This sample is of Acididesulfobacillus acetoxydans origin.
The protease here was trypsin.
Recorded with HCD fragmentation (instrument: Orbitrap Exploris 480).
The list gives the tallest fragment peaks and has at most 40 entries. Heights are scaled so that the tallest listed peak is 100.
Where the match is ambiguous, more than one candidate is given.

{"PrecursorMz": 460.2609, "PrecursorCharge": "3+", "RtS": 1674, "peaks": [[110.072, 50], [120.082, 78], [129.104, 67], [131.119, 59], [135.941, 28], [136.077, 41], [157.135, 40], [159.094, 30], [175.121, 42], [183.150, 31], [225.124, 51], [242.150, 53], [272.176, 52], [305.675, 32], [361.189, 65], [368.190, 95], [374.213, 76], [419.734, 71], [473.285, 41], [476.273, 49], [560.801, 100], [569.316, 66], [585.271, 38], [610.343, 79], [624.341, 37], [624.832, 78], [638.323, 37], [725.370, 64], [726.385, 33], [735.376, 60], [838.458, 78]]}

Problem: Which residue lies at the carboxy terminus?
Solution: Arginine (R)

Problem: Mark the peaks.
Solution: y1 +R (175.121); y4 +AGA (374.213); y5 +V (473.285); y6 +H (610.343); y6(2+) (305.675); y7 +D (725.370); y8 +L (838.458); y8(2+) (419.734); y9(2+) +L (476.273); y10(2+) +W (569.316); b2 +IQ (242.150); y10-NH3(2+) (560.801); y11-H2O(2+) (624.341); y11-NH3(2+) (624.832); b2-NH3 (225.124); H immonium (110.072); W immonium (159.094)

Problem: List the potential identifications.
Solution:
* IQWLLDHVAGAR, probability 99%

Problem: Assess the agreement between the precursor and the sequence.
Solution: The expected m/z is 460.2578, making the error +6.6 ppm.